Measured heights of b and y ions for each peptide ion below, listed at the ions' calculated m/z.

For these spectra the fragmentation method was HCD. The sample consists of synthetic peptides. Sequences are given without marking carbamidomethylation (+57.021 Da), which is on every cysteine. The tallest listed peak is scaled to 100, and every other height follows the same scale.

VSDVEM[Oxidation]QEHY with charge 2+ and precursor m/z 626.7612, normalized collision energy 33
```
182.081 ... 8% (y1),
187.108 ... 92% (b2),
302.135 ... 94% (b3),
319.140 ... 81% (y2),
401.203 ... 7% (b4),
426.663 ... 4% (y6++),
448.183 ... 26% (y3),
476.197 ... 10% (y7++),
530.246 ... 2% (b5),
533.711 ... 2% (y8++),
536.224 ... 3% (b9++),
576.241 ... 24% (y4),
577.227 ... 7% (y9++),
677.281 ... 3% (b6),
723.277 ... 59% (y5),
852.319 ... 100% (y6),
951.388 ... 38% (y7),
1066.415 ... 51% (y8),
1071.441 ... 7% (b9),
1153.447 ... 48% (y9)
```

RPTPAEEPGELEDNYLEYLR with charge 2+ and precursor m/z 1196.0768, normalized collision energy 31
```
175.119 ... 40% (y1),
254.161 ... 20% (b2),
451.266 ... 20% (y3),
652.341 ... 20% (b6),
781.384 ... 60% (b7),
970.499 ... 100% (y7),
1421.654 ... 40% (b13),
1610.770 ... 20% (y13)
```

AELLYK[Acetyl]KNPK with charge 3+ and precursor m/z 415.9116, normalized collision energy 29
```
147.113 ... 8% (y1),
201.087 ... 47% (b2),
244.166 ... 38% (y2),
314.171 ... 5% (b3),
328.708 ... 9% (y5++),
358.208 ... 26% (y3),
410.240 ... 83% (y6++),
466.782 ... 71% (y7++),
486.303 ... 34% (y4),
523.324 ... 56% (y8++),
587.845 ... 13% (y9++),
656.409 ... 51% (y5),
819.472 ... 100% (y6),
932.556 ... 24% (y7)
```

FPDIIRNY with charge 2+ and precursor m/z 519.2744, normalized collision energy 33
```
182.081 ... 12% (y1),
245.128 ... 8% (b2),
296.124 ... 1% (y2),
360.155 ... 9% (b3),
445.740 ... 95% (y7++),
452.225 ... 11% (y3),
473.239 ... 2% (b4),
565.309 ... 34% (y4),
678.393 ... 44% (y5),
742.425 ... 5% (b6),
793.420 ... 100% (y6),
890.473 ... 41% (y7)
```

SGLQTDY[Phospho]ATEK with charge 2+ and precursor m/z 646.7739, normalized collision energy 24
```
145.061 ... 2% (b2),
147.113 ... 4% (y1),
258.145 ... 28% (b3),
276.155 ... 3% (y2),
377.203 ... 6% (y3),
386.203 ... 24% (b4),
448.240 ... 6% (y4),
487.251 ... 6% (b5),
518.205 ... 40% (y8++),
574.747 ... 27% (y9++),
603.258 ... 4% (y10++),
691.270 ... 12% (y5),
806.297 ... 29% (y6),
907.344 ... 100% (y7),
916.345 ... 1% (b8),
1017.392 ... 8% (b9),
1035.403 ... 12% (y8),
1146.435 ... 1% (b10)
```